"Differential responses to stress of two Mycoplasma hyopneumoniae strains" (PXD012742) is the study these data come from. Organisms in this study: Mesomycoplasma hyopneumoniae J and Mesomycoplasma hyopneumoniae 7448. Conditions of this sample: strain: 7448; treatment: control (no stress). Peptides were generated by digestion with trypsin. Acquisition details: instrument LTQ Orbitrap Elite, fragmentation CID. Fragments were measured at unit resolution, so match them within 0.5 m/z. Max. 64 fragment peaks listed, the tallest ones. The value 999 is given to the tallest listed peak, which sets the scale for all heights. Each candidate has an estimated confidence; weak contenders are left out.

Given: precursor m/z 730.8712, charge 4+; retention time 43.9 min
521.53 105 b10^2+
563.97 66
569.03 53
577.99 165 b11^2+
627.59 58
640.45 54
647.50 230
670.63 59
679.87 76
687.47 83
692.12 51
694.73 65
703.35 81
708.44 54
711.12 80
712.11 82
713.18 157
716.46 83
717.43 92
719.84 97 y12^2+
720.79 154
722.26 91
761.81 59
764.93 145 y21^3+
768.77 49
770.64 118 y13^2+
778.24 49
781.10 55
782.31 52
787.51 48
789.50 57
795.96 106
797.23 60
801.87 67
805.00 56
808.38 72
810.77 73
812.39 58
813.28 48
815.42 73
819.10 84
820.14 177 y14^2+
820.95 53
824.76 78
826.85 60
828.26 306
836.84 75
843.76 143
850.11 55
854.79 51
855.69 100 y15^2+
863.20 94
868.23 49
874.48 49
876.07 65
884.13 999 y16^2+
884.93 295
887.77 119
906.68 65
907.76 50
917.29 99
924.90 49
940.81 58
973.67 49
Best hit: ANSDKIALNNIGAVTNALDLM[Oxidation]MEKDSR
Confidence in the match: tentative, 50%
Close rivals: ANSDKIALNNIGAVTNALDLMM[Oxidation]EKDSR [doubtful, 35%]
Positional isomers that this scan does not fully resolve.
From protein: Pyruvate dehydrogenase (pdhB, Q4AAL7)
Taxon: Mesomycoplasma hyopneumoniae
Observed mass: 2919.456 Da